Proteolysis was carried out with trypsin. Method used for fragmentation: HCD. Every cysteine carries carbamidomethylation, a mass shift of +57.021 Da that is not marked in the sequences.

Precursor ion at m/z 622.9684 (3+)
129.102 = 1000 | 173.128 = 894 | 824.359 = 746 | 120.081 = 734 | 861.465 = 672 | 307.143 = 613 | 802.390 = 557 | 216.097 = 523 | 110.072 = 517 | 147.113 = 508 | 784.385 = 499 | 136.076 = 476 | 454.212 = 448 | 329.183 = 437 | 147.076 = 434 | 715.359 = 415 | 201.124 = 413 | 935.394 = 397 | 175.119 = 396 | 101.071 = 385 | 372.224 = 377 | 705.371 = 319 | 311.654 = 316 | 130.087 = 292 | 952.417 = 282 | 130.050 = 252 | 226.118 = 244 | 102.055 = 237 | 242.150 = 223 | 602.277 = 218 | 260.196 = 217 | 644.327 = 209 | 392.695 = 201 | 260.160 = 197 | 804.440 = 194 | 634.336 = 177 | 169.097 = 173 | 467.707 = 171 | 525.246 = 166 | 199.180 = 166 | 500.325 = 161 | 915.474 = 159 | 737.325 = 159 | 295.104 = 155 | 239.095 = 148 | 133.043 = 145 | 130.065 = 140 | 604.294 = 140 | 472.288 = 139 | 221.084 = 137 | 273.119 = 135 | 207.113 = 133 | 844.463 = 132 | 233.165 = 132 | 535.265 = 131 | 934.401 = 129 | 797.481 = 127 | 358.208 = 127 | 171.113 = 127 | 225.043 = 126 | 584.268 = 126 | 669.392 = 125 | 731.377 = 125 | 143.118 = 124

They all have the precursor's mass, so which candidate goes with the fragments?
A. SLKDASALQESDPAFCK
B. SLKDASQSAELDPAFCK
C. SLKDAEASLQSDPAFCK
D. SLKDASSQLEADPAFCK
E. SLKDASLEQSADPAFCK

The answer is C. A count of matched b and y ions gives 8 for A, 7 for B, 13 for C, 7 for D and 8 for E.

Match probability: 99%
Peak assignments: immonium Q at 101.07, immonium E at 102.06, immonium F at 120.08, y1-18 at 129.10, y1-17 at 130.09, immonium C(cam) at 133.04, y1 at 147.11, int PA at 169.10, a2 at 173.13, b2 at 201.12, int QS at 216.10, int LQ at 242.15, y2 at 307.14, y5(2+) at 311.65, int SLQ at 329.18, b8-18(2+) at 392.70, y3 at 454.21, y8-18(2+) at 467.71, y4 at 525.25, b6 at 644.33, b7 at 715.36, y6 at 737.33, b8-18 at 784.39, b8 at 802.39, y7 at 824.36, b9 at 915.47, y8-18 at 934.40, y8-17 at 935.39, y8 at 952.42